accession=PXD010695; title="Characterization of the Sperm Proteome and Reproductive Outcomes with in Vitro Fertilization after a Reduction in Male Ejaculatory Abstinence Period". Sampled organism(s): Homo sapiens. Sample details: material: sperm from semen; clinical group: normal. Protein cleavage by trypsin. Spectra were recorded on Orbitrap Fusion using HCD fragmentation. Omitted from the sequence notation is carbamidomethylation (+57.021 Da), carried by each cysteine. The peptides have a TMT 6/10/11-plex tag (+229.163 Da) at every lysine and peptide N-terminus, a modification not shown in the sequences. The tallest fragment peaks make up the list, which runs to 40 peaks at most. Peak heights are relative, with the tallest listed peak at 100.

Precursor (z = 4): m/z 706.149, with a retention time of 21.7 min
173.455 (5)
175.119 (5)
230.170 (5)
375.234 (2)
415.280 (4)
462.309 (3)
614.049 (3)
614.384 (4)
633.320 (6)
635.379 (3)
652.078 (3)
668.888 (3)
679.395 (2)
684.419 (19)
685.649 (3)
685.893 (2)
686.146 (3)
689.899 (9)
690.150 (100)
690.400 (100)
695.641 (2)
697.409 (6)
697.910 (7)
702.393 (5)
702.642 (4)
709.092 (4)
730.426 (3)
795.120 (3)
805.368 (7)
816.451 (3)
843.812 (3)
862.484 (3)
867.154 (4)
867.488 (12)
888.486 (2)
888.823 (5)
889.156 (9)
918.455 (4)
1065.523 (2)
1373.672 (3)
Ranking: {"ELKPTKPM(+15.99)QFLGDEETVR": "fairly high"}
Modifications: oxidation on M8
Calculated mass: 2820.5664 Da
Backbone bonds with an ion: 8 of 17
From protein: Phosphoglycerate mutase 2 (PGAM2, P15259)
Position in protein: 223-240
Peak assignments: 175.119 is y1, 375.234 is y3, 633.320 is y5, 805.368 is y7, 918.455 is y8, 1065.523 is y9, 415.280 is b3(2+), 462.309 is b6(3+), 635.379 is b10(3+), 730.426 is b13(3+), 816.451 is b15(3+), 1373.672 is y12-CH4SO, 690.150 is prec-CH4SO(4+), 230.170 is cleaved tag, 690.400 is prec-CH4SO(4+) isotope